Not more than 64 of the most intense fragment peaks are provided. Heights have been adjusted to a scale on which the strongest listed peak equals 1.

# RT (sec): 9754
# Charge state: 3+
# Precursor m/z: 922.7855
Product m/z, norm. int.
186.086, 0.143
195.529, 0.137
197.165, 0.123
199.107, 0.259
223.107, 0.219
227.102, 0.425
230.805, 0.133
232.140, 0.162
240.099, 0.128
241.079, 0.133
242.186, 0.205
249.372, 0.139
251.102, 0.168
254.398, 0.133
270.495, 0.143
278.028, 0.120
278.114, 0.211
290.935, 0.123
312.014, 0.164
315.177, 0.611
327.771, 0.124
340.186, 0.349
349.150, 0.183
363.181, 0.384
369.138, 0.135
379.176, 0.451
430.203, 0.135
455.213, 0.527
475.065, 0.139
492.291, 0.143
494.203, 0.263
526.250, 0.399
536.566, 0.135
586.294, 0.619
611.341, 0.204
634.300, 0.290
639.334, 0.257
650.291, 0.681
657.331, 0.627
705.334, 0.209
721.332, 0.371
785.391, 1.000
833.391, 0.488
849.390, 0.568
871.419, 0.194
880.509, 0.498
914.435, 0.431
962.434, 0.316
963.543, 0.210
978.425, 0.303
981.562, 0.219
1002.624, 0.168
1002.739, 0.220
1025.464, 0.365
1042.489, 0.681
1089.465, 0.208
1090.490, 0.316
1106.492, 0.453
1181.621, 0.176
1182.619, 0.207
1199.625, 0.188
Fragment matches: 785.391 y9-CH4SO, 650.291 y6, 1042.489 y11-CH4SO, 657.331 y7-CH4SO, 586.294 y6-CH4SO, 315.177 y3-CH4SO, 849.390 y9, 455.213 internal PELD, 880.509 b8, 1106.492 y11, 379.176 y3, 914.435 y10-CH4SO, 526.250 internal PELDA, 721.332 y7, 340.186 b6-NH3++, 978.425 y10, 494.203 y4, 639.334 internal PELDAL, 981.562 b9, 963.543 b9-H2O, 1089.465 y11-NH3, 1182.619 b11-NH3, 242.186 b2, 1199.625 b11, 349.150 internal YNA, 1181.621 b11-H2O, 232.140 y2, 430.203 y4-CH4SO
Possible sequences: {"KIPELDALTMSYNAIQEGAAGVDM[Oxidation]GR": "90%"}
Modified residues: oxidation on M24 | Calculated monoisotopic mass: 2765.3364 Da | Matched intensity: 62% | Protein match: Uncharacterized protein (CT1773, Q8KBL3) | Residues whose order the peaks leave open: K1-I2, P3-L8, M10-S11, Y12-I15, G18-A19, G21-V22, G25-R26

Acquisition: organism=Chlorobaculum tepidum TLS. The sample: material: whole cell lysate; time: 20 hours post incubation. Peptides were produced with trypsin as the protease. Peptide fragmentation: HCD.